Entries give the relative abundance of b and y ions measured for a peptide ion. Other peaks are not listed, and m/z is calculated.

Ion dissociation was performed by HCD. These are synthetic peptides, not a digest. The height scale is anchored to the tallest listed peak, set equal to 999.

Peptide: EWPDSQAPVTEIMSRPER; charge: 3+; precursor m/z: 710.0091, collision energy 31
175.119 90 y(1)
316.129 50 b(2)
401.214 50 y(3)
444.740 20 y(7)++
559.785 30 y(9)++
657.845 699 y(11)++
693.364 390 y(12)++
757.393 150 y(13)++
775.388 30 y(6)
800.909 619 y(14)++
858.423 370 y(15)++
888.472 20 y(7)
906.949 999 y(16)++
1314.683 40 y(11)

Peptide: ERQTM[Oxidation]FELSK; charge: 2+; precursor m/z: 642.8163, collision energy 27
147.113 460 y(1)
234.145 999 y(2)
286.151 90 b(2)
331.650 30 b(5)++
347.229 490 y(3)
405.184 30 b(6)++
469.705 270 b(7)++
476.271 110 y(4)
515.257 30 b(4)
526.247 110 b(8)++
569.763 120 b(9)++
578.295 500 y(9)++
623.340 110 y(5)
662.293 140 b(5)
809.361 150 b(6)
938.404 769 b(7)
999.482 80 y(8)
1051.488 739 b(8)
1138.520 460 b(9)

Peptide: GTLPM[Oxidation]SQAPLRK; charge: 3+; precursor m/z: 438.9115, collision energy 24
159.076 60 b(2)
473.761 30 y(8)++
513.351 40 y(4)
522.287 999 y(9)++
578.829 200 y(10)++
584.388 10 y(5)
799.478 20 y(7)

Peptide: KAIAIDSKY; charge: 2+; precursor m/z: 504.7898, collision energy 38
182.081 888 y(1)
200.139 777 b(2)
310.176 999 y(2)
313.223 555 b(3)
384.261 777 b(4)
397.208 999 y(3)
497.345 444 b(5)
512.235 666 y(4)
612.372 555 b(6)
625.319 444 y(5)
696.356 666 y(6)
699.404 222 b(7)
809.440 444 y(7)
880.477 666 y(8)

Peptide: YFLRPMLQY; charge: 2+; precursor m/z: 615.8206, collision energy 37
182.081 869 y(1)
290.666 50 b(4)++
310.140 90 y(2)
311.139 390 b(2)
339.192 100 b(5)++
424.223 50 b(3)
461.254 40 b(7)++
580.324 679 b(4)
651.317 90 y(5)
677.377 80 b(5)
807.418 260 y(6)
808.417 969 b(6)
920.502 799 y(7)
921.502 999 b(7)
1049.560 270 b(8)
1067.571 320 y(8)

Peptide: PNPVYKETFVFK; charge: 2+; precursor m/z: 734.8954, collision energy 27
147.113 70 y(1)
212.103 490 b(2)
294.181 150 y(2)
309.156 50 b(3)
393.250 30 y(3)
408.224 90 b(4)
531.287 30 y(8)++
540.318 20 y(4)
571.287 50 b(5)
580.821 10 y(9)++
588.308 10 b(10)++
629.348 999 y(10)++
641.366 50 y(5)
686.369 210 y(11)++
699.382 20 b(6)
770.408 80 y(6)
828.425 20 b(7)
898.503 90 y(7)
1061.567 210 y(8)
1076.541 10 b(9)
1160.635 50 y(9)
1175.609 70 b(10)
1257.688 440 y(10)
1322.678 20 b(11)
1371.731 10 y(11)

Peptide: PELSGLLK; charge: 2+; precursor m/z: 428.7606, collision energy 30
147.113 470 y(1)
227.103 769 b(2)
260.197 320 y(2)
340.187 220 b(3)
373.281 40 y(3)
427.219 40 b(4)
430.302 130 y(4)
484.240 150 b(5)
517.334 370 y(5)
597.324 210 b(6)
630.419 999 y(6)
710.408 20 b(7)
759.461 879 y(7)

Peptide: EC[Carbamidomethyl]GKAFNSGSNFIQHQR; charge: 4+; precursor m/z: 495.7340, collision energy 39
175.119 340 y(1)
220.622 70 y(3)++
284.651 10 y(4)++
290.081 30 b(2)
303.178 340 y(2)
341.193 80 y(5)++
414.727 90 y(6)++
440.236 609 y(3)
471.749 40 y(7)++
475.197 20 b(4)
515.265 40 y(8)++
543.776 70 y(9)++
546.234 20 b(5)
568.295 999 y(4)
587.292 90 y(10)++
644.313 30 y(11)++
650.275 10 b(12)++
681.379 509 y(5)
828.448 190 y(6)
942.490 70 y(7)
1029.522 40 y(8)
1086.544 40 y(9)
1173.576 30 y(10)
1287.619 10 y(11)

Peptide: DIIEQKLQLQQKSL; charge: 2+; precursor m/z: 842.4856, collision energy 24
229.118 333 b(2)
347.229 666 y(3)
728.430 666 y(12)++
776.938 999 b(13)++
840.483 333 b(7)

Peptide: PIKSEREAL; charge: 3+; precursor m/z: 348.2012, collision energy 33
132.102 360 y(1)
170.123 10 b(3)++
203.139 30 y(2)
211.144 130 b(2)
356.211 70 b(6)++
416.730 160 y(7)++
420.732 80 b(7)++
456.251 50 b(8)++
473.272 30 y(8)++
488.283 110 y(4)
617.325 110 y(5)
704.357 999 y(6)
832.452 240 y(7)
840.457 20 b(7)

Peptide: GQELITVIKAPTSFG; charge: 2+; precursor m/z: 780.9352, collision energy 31
186.087 669 b(2)
223.108 160 y(2)
310.140 80 y(3)
315.130 999 b(3)
411.187 220 y(4)
428.214 579 b(4)
508.240 539 y(5)
541.298 140 b(5)
579.277 360 y(6)
642.346 100 b(6)
707.372 519 y(7)
741.414 90 b(7)
820.456 589 y(8)
919.525 210 y(9)
1020.572 699 y(10)
1053.630 100 b(10)
1133.656 230 y(11)
1246.741 50 y(12)
1251.731 20 b(12)
1375.783 30 y(13)

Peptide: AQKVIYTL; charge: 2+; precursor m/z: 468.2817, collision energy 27
132.102 789 y(1)
200.103 370 b(2)
233.150 999 y(2)
328.198 100 b(3)
352.211 30 b(6)++
396.213 130 y(3)
402.734 100 b(7)++
427.266 330 b(4)
432.763 20 y(7)++
509.297 20 y(4)
540.350 450 b(5)
703.414 529 b(6)
736.460 470 y(6)
804.461 290 b(7)
864.519 30 y(7)

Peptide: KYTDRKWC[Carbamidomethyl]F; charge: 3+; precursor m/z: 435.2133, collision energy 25
166.086 160 y(1)
326.117 90 y(2)
396.722 20 b(6)++
398.700 110 y(5)++
456.213 20 y(6)++
489.761 50 b(7)++
506.737 240 y(7)++
508.240 20 b(4)
512.196 10 y(3)
569.777 100 b(8)++
588.269 999 y(8)++
664.341 30 b(5)